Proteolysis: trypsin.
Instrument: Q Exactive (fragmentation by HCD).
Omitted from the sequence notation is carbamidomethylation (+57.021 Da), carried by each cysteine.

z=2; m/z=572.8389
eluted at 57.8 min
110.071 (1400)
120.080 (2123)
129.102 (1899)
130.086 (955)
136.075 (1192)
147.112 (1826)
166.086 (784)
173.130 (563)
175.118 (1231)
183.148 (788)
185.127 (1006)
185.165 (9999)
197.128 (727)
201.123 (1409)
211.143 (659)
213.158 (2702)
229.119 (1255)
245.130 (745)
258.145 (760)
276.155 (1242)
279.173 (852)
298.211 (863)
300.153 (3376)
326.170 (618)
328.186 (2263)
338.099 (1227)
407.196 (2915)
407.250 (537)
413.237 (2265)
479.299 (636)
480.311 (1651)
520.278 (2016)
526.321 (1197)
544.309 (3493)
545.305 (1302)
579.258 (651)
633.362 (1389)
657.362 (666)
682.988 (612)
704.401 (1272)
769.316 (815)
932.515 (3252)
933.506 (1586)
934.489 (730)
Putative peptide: LVDLALLMEK
Confidence: 99%
Mods: none; Monoisotopic mass: 1143.6573 Da; Precursor error: +5.2 ppm; Matched intensity: 63%; Bond coverage: 8 of 9; Stretches of unproven order: L1-V2
Labelled peaks: y1 at 147.11, y2 at 276.16, y3 at 407.20, y4 at 520.28, y5 at 633.36, y6 at 704.40, y8 at 932.52, b2 at 213.16, b3 at 328.19, y1-H2O at 129.10, y1-NH3 at 130.09, y2-H2O at 258.15, a2 at 185.17, internal-LA at 185.13, internal-DL-CO at 201.12, internal-DL at 229.12, internal-LM at 245.13, internal-LAL at 298.21, internal-DLA at 300.15, internal-DLAL at 413.24